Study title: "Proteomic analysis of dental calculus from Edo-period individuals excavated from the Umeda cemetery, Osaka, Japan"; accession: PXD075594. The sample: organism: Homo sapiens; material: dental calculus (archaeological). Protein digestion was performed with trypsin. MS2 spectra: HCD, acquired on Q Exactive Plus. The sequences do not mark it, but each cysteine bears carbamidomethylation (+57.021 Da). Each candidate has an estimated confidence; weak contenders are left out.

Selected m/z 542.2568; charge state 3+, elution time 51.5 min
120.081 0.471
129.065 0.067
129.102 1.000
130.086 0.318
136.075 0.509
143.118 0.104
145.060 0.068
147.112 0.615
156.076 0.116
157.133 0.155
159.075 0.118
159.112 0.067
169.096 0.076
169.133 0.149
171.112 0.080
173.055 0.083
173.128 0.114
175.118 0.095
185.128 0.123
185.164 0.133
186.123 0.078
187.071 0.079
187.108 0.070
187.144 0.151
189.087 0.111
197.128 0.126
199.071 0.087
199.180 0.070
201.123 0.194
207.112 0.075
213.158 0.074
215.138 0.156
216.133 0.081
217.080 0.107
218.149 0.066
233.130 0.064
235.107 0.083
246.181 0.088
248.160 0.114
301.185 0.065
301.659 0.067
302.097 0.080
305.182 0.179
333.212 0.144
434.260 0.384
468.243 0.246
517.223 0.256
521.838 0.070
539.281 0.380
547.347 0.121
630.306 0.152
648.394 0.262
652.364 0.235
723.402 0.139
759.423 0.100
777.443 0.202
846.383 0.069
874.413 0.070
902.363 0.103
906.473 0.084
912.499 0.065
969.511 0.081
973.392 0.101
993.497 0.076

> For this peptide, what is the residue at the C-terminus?
Lysine (K)

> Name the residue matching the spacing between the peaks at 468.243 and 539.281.
Between the peaks lies a gap of 71.038, matching alanine (A), for which the residue mass is 71.037.

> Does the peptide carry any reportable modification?
Yes. Mods: deamidation on N1.

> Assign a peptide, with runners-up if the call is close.
N[Deamidated]GTFHSEQALAYGTK
How sure: 95%

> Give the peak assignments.
ion	m/z
immonium F	120.081
y1-H2O+	129.102
y1-NH3+	130.086
immonium Y	136.075
a2+	145.060
y1+	147.112
b2+	173.055
y2+	248.160
y3+	305.182
y4+	468.243
y5+	539.281
y6+	652.364
y7+	723.402
b8+	902.363
b9+	973.392

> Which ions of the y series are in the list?
y1, y2, y3, y4, y5, y6 and y7.

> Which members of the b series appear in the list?
b2, b8 and b9.